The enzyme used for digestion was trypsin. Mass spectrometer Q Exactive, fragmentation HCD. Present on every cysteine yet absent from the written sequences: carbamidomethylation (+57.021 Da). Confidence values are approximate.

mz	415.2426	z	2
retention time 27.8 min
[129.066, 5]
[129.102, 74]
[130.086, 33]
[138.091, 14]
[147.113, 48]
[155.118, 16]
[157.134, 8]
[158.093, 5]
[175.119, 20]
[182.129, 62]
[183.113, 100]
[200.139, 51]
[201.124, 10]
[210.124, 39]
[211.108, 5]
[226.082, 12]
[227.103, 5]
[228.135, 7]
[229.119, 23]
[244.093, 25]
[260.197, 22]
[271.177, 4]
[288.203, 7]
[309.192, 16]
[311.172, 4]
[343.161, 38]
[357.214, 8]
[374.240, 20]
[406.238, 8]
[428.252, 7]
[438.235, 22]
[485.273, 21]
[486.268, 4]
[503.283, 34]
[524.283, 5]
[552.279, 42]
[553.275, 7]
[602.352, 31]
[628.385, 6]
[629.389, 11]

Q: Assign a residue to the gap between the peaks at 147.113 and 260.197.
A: The gap amounts to 113.084; the matching residue is leucine or isoleucine (L/I) at residue mass 113.084.

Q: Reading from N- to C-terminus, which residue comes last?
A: Lysine (K)

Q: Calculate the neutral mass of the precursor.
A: 828.471 Da, which is the difference m/z − 1.00728 multiplied by 2.

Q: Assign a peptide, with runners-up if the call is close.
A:
* QVVENIK | 0.99

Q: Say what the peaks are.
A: 129.102 y1-H2O, 130.086 y1-NH3, 147.113 y1, 200.139 a2, 201.124 internal VE-CO, 210.124 b2-H2O, 211.108 b2-NH3, 226.082 internal EN-H2O, 228.135 b2, 229.119 internal VE, 244.093 internal EN, 260.197 y2, 309.192 b3-H2O, 343.161 internal VEN, 357.214 y3-NH3, 374.240 y3, 406.238 parent-H2O^2, 438.235 b4-H2O, 485.273 y4-H2O, 503.283 y4, 552.279 b5-H2O, 602.352 y5

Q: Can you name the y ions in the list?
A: y1, y2, y3, y4 and y5.

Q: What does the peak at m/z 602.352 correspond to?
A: m/z 602.352 is identified as y5, representing the last 5 residues (VENIK), charge 1+.